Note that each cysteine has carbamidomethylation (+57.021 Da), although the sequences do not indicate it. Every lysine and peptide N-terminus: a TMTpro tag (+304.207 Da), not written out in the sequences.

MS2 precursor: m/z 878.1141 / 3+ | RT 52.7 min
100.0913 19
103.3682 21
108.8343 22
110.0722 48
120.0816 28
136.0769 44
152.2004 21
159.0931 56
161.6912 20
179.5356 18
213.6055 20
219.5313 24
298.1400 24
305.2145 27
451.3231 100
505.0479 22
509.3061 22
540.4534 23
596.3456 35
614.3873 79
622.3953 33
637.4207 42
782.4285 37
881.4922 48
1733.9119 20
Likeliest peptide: GFSWVGGGEDTAYSNWYK
Assignment confidence: 0.90
Chemical formula: C110[13C]14H172N24[15N]4O35
Calculated monoisotopic mass: 2631.2891 Da
Precursor error: +11.9 ppm
Intensity explained: 56%
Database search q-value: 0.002
From protein: Complement component C1q receptor (Cd93, O89103)
Species: Mus musculus
Identified fragments: 120.08 is immonium F, 136.08 is immonium Y, 159.09 is immonium W, 305.21 is intact tag, 451.32 is y_1, 509.31 is b_2, 596.35 is b_3, 614.39 is y_2, 782.43 is b_4, 881.49 is b_5

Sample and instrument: The sample was sourced from Mus musculus. The sample: material: medial prefrontal cortex. Proteins were cut into peptides with trypsin. Instrument: Orbitrap Fusion Lumos.